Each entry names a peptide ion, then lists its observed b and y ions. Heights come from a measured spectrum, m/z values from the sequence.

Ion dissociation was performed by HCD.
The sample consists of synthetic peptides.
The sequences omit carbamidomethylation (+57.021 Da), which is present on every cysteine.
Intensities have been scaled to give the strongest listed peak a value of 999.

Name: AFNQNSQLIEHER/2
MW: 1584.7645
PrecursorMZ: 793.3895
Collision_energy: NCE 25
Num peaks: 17
175.119 90 y1
219.113 60 b2
304.162 130 y2
441.220 519 y3
461.214 60 b4
570.263 879 y4
627.315 240 y10^2
683.347 430 y5
684.337 999 y11^2
757.871 120 y12^2
796.431 370 y6
903.432 100 b8
924.490 210 y7
1011.522 470 y8
1016.516 130 b9
1125.565 380 y9
1411.660 80 b12

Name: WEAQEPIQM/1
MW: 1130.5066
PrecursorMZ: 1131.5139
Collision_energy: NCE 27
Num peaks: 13
278.117 290 y2
316.129 110 b2
387.166 80 b3
391.201 50 y3
488.254 999 y4
515.225 110 b4
617.296 140 y5
644.267 310 b5
741.320 50 b6
745.355 30 y6
816.392 50 y7
854.404 130 b7
982.463 110 b8

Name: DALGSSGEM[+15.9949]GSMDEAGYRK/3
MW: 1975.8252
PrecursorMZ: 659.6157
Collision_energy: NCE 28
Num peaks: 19
147.113 10 y1
187.071 180 b2
300.155 60 b3
357.177 30 b4
523.299 30 y4
594.336 30 y5
630.771 60 y11^2
695.292 30 y12^2
723.378 50 y6
723.803 160 y13^2
767.319 230 y14^2
810.835 250 y15^2
838.405 40 y7
839.346 999 y16^2
895.888 210 y17^2
969.446 10 y8
1056.478 10 y9
1113.499 30 y10
1260.535 10 y11

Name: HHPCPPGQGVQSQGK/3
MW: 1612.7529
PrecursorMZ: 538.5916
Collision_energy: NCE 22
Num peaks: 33
147.113 10 y1
204.134 30 y2
266.608 70 b4^2
274.145 30 y5^2
275.125 230 b2
315.134 170 b5^2
323.680 30 y6^2
352.190 50 y7^2
363.661 40 b6^2
392.171 190 b7^2
416.220 70 y8^2
419.225 100 y4
456.201 490 b8^2
484.711 210 b9^2
493.257 70 y10^2
532.208 579 b4
534.246 170 b10^2
541.783 999 y11^2
547.283 290 y5
598.275 80 b11^2
629.261 30 b5
641.791 30 b12^2
646.352 60 y6
670.325 170 y13^2
703.373 460 y7
705.820 30 b13^2
734.331 40 b14^2
783.336 130 b7
831.432 90 y8
888.453 120 y9
911.394 60 b8
985.506 100 y10
1082.559 30 y11

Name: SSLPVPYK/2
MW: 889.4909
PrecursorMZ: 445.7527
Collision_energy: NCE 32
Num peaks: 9
147.113 90 y1
175.071 100 b2
302.179 100 y5^2
310.176 90 y2
358.721 10 y6^2
407.229 999 y3
506.297 60 y4
603.350 330 y5
716.434 60 y6